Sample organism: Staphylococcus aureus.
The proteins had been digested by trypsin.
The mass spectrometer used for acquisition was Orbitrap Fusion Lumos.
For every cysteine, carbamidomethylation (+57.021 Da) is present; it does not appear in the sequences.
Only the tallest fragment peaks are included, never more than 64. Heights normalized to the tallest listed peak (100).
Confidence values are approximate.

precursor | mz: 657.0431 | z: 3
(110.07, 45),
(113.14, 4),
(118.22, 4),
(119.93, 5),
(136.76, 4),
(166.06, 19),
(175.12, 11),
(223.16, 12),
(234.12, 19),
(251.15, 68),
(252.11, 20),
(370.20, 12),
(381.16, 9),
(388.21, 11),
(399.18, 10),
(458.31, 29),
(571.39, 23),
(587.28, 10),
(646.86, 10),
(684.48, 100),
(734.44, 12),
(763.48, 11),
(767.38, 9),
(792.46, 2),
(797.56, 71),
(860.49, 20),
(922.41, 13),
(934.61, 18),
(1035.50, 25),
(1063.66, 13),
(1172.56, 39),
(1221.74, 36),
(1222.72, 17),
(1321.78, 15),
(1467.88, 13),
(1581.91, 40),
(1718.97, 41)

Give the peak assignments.
684.48: y(6); 797.56: y(7); 251.15: b(2); 110.07: immonium H; 1718.97: y(15); 1581.91: y(14); 1172.56: b(10); 1221.74: y(11); 458.31: y(4); 1035.50: b(9); 571.39: y(5); 252.11: internal HN; 934.61: y(8); 1467.88: y(13); 1063.66: y(9); 734.44: y(13)++; 370.20: b(3)-H2O; 223.16: a(2); 175.12: y(1); 388.21: b(3); 399.18: internal HNF

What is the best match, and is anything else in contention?
1. LHHNFVGTEHILLGLIR (99%)

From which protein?
ATP-dependent Clp protease ATP-binding subunit ClpC (clpC, Q99W78), residues 98 to 114.

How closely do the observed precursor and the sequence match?
By calculation the m/z is 657.0425, which means an error of +0.9 ppm.